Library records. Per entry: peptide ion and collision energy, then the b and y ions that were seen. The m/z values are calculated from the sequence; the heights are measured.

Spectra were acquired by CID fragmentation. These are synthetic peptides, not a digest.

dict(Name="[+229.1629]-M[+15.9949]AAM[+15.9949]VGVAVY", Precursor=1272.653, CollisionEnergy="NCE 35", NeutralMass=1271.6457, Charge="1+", mz_array=[377.206, 448.243, 519.280, 666.315, 765.384, 822.405, 825.417, 921.474, 992.511, 1091.579], intensity_array=[1.1, 2.1, 6.5, 8.6, 21.5, 10.8, 6.5, 47.3, 50.5, 100.0], annotation=["b(1)", "b(2)", "b(3)", "b(4)", "b(5)", "b(6)", "y(8)", "b(7)", "b(8)", "b(9)"])

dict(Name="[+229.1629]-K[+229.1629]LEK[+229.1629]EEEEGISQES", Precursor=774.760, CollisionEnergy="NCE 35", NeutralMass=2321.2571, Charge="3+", mz_array=[415.281, 450.183, 563.267, 587.428, 593.910, 620.289, 700.512, 747.362, 749.331, 787.474, 829.555, 851.995, 880.506, 937.048, 980.564, 1044.593], intensity_array=[11.5, 7.7, 7.7, 42.3, 7.7, 7.7, 7.7, 11.5, 11.5, 19.2, 3.8, 42.3, 50.0, 100.0, 34.6, 26.9], annotation=["b(3)^2", "y(4)", "y(5)", "b(1)", "b(4)^2", "y(6)", "b(2)", "y(11)^2", "y(7)", "b(7)^2", "b(3)", "b(8)^2", "b(9)^2", "b(10)^2", "b(11)^2", "b(12)^2"])

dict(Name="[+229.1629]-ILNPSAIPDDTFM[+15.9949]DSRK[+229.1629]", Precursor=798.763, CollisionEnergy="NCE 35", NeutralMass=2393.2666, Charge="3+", mz_array=[310.208, 343.254, 456.338, 565.297, 570.381, 622.811, 728.851, 825.503, 881.471, 912.954, 938.587, 969.975, 1026.517, 1150.667, 1265.694], intensity_array=[60.0, 40.0, 40.0, 80.0, 100.0, 80.0, 60.0, 40.0, 80.0, 100.0, 100.0, 40.0, 60.0, 40.0, 40.0], annotation=["y(3)^2", "b(1)", "b(2)", "y(7)^2", "b(3)", "y(8)^2", "y(10)^2", "b(6)", "y(5)", "y(14)^2", "b(7)", "y(15)^2", "y(16)^2", "b(9)", "b(10)"])

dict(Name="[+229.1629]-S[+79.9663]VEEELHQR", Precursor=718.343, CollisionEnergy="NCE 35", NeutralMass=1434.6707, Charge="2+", mz_array=[303.178, 397.169, 406.206, 440.236, 496.237, 553.320, 567.258, 625.280, 631.287, 682.363, 754.322, 811.406, 883.365, 940.448, 996.449, 1039.517, 1133.508, 1261.566], intensity_array=[16.0, 21.0, 1.0, 36.0, 2.0, 100.0, 4.0, 33.0, 9.0, 73.0, 34.0, 69.0, 47.0, 44.0, 26.0, 60.0, 15.0, 13.0], annotation=["y(2)", "b(1)", "y(6)^2", "y(3)", "b(2)", "y(4)", "b(7)^2", "b(3)", "b(8)^2", "y(5)", "b(4)", "y(6)", "b(5)", "y(7)", "b(6)", "y(8)", "b(7)", "b(8)"])

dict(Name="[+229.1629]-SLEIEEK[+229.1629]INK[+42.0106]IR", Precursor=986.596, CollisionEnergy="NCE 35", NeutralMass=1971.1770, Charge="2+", mz_array=[288.203, 317.202, 430.286, 458.309, 521.850, 559.329, 572.352, 586.372, 644.382, 650.893, 672.413, 685.436, 700.924, 707.435, 757.945, 771.956, 801.456, 828.498, 842.998, 899.540, 930.498, 1042.693, 1171.736, 1287.756, 1300.779, 1400.840, 1413.863, 1514.883, 1542.905, 1655.989, 1684.989, 1798.073], intensity_array=[2.0, 14.0, 22.0, 21.0, 11.0, 84.0, 29.0, 26.0, 20.0, 8.0, 35.0, 35.0, 14.0, 47.0, 21.0, 13.0, 61.0, 46.0, 86.0, 100.0, 52.0, 55.0, 51.0, 23.0, 47.0, 18.0, 34.0, 12.0, 12.0, 10.0, 12.0, 29.0], annotation=["y(2)", "b(1)", "b(2)", "y(3)", "y(6)^2", "b(3)", "y(4)", "y(7)^2", "b(7)^2", "y(8)^2", "b(4)", "y(5)", "b(8)^2", "y(9)^2", "b(9)^2", "y(10)^2", "b(5)", "y(11)^2", "b(10)^2", "b(11)^2", "b(6)", "y(6)", "y(7)", "b(7)", "y(8)", "b(8)", "y(9)", "b(9)", "y(10)", "y(11)", "b(10)", "b(11)"])

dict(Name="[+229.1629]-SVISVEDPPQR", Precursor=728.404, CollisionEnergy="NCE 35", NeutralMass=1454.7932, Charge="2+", mz_array=[416.271, 497.283, 529.355, 616.387, 715.455, 844.498, 959.525], intensity_array=[2.0, 100.0, 3.0, 1.0, 1.0, 3.0, 88.0], annotation=["b(2)", "y(4)", "b(3)", "b(4)", "b(5)", "b(6)", "b(7)"])

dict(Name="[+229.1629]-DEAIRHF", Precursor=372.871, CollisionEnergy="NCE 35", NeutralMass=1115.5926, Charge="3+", mz_array=[166.086, 230.127, 286.669, 303.145, 322.187, 345.197, 386.709, 407.735, 459.246, 474.240, 476.264, 545.277, 572.330, 643.367, 658.361, 772.410, 814.462], intensity_array=[28.0, 2.0, 7.0, 7.0, 38.0, 31.0, 21.0, 55.0, 23.0, 30.0, 100.0, 18.0, 11.0, 1.0, 2.0, 4.0, 4.0], annotation=["y(1)", "y(3)^2", "y(4)^2", "y(2)", "y(5)^2", "b(1)", "y(6)^2", "b(5)^2", "y(3)", "b(2)", "b(6)^2", "b(3)", "y(4)", "y(5)", "b(4)", "y(6)", "b(5)"])

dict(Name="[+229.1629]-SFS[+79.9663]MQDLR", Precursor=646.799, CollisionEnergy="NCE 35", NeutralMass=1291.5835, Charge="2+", mz_array=[288.203, 317.202, 403.230, 464.271, 531.289, 631.269, 662.329, 829.327, 890.368, 1005.395, 1118.479], intensity_array=[100.0, 2.0, 4.0, 3.0, 3.0, 2.0, 16.0, 2.0, 6.0, 53.0, 5.0], annotation=["y(2)", "b(1)", "y(3)", "b(2)", "y(4)", "b(3)", "y(5)", "y(6)", "b(5)", "b(6)", "b(7)"])